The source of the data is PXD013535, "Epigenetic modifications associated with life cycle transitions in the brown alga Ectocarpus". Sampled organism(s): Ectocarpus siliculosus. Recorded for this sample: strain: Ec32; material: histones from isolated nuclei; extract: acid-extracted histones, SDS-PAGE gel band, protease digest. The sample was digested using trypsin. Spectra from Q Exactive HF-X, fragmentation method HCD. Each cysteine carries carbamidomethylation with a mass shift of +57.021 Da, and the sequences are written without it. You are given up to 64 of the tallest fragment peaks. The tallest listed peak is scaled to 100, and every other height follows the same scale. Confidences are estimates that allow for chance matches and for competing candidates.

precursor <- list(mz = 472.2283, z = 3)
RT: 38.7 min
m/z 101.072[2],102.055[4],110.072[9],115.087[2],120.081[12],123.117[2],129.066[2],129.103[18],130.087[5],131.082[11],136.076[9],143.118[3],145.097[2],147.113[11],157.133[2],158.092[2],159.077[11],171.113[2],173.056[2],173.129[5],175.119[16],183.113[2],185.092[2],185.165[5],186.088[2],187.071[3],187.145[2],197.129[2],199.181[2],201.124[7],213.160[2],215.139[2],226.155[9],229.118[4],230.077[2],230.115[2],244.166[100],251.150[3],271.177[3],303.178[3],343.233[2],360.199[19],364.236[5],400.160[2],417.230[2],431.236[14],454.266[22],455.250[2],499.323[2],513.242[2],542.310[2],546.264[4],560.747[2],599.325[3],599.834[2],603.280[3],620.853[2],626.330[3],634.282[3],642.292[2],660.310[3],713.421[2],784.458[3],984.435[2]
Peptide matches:
1. LLHFN[Deamidated]EGGDAGQR - very likely
Molecular formula: C60H91N19O21
Monoisotopic mass: 1413.6637 Da
Precursor error: -0.4 ppm
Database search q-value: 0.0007
Observed mass: 1413.663 Da
Stretches of unproven order: L1-H3, F4-N5
Annotation:
| m/z | ion |
|---|---|
| 101.07 | immonium Q |
| 102.06 | immonium E |
| 110.07 | immonium H |
| 120.08 | immonium F |
| 158.09 | y1-NH3 |
| 175.12 | y1 |
| 199.18 | a2 |
| 230.08 | internal GGD |
| 303.18 | y2 |
| 360.20 | y3 |
| 364.24 | b3 |
| 400.16 | internal HFN[Deamidated] |
| 431.24 | y4 |
| 546.26 | y5 |
| 603.28 | y6 |
| 626.33 | b5 |
| 642.29 | y7-H2O |
| 660.31 | y7 |
| 984.44 | b9 |